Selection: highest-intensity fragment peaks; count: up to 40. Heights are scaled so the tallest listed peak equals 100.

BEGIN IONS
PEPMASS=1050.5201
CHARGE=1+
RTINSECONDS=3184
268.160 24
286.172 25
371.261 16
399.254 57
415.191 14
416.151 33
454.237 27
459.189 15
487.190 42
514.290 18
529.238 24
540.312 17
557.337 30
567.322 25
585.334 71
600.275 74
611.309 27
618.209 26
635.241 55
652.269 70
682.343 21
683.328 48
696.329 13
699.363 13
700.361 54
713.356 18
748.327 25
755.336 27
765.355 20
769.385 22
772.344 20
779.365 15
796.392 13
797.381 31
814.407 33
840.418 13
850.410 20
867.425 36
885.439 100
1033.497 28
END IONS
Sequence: ATILWDNAF - 99%
PTMs: none | Monoisotopic mass: 1049.5182 Da | Error: -5.1 ppm | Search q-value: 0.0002 | Source protein: Signal transducer and activator of transcription 6 (STAT6, P42226) | Protein positions: 424-432 | Organism: Homo sapiens
Ion assignments: 652.269 -> y5, 765.355 -> y6, 286.172 -> b3, 399.254 -> b4, 585.334 -> b5, 700.361 -> b6, 814.407 -> b7, 885.439 -> b8, 635.241 -> y5-NH3, 748.327 -> y6-NH3, 567.322 -> b5-H2O, 682.343 -> b6-H2O, 796.392 -> b7-H2O, 797.381 -> b7-NH3, 867.425 -> b8-H2O, 371.261 -> a4, 557.337 -> a5, 1033.497 -> precursor-NH3, 415.191 -> LWD internal, 416.151 -> WDN internal, 487.190 -> WDNA internal, 529.238 -> LWDN internal

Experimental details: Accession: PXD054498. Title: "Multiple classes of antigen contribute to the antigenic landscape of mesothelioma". In terms of species, the sample is from Homo sapiens. Experimental condition: material: pleural effusion cells; clinical group: epithelioid malignant pleural mesothelioma; extract: HLA class I peptides (W6/32 immunoprecipitation). There was no protease digestion in this experiment. Instrument of acquisition: Bruker Daltonics timsTOF series.